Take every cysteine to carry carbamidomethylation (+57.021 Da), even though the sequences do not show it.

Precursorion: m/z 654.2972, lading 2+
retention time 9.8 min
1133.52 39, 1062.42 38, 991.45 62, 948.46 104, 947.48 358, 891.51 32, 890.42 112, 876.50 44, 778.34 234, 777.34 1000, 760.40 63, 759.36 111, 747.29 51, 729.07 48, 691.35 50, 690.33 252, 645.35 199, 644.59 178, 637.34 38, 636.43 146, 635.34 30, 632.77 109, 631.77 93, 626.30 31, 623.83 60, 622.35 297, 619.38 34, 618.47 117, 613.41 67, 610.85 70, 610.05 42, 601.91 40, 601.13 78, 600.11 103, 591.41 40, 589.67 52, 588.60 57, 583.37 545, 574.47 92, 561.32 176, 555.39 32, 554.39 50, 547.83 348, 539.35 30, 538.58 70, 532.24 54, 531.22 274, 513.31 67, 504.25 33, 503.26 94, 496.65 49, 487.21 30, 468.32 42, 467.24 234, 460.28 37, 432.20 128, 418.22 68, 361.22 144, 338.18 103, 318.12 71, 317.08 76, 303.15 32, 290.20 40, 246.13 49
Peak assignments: 246.13 = y2 | 317.08 = y3 | 361.22 = b4 | 418.22 = b5 | 432.20 = y4 | 503.26 = a6 | 513.31 = b6-H2O | 531.22 = b6 | 532.24 = b6 isotope | 547.83 = y10++ | 561.32 = y5 | 574.47 = y11-H2O++ | 583.37 = y11++ | 645.35 = precursor-H2O++ | 690.33 = y6 | 691.35 = y6 isotope | 747.29 = b8 | 759.36 = y7-H2O | 777.34 = y7 | 778.34 = y7 isotope | 876.50 = b9 | 890.42 = y8 | 891.51 = y8 isotope | 947.48 = y9 | 948.46 = y9 isotope | 991.45 = b10 | 1062.42 = b11 | 1133.52 = b12
Possible identities: {"AAAM(+15.99)GLSEEDAAR": 0.99}
Modified residues: oxidation on M4
Formula: C51H86N16O22S
Calculated mass: 1306.5823 Da
Mass error: -1.9 ppm
Explained intensity: 64%
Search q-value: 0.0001
Species: Trypanosoma brucei
Residues the ladder does not order: none

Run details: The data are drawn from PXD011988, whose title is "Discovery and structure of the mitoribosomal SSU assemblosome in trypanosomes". The sample material stems from Trypanosoma brucei brucei TREU927. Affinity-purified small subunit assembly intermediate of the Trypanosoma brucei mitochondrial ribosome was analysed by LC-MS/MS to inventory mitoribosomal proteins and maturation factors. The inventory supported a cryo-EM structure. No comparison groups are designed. Experimental condition: strain: TREU927; material: affinity-purified mitoribosomal small subunit assembly intermediate. Digested with trypsin. MS used: LTQ Orbitrap Elite. The fragment scans are low resolution (about ±0.5 m/z).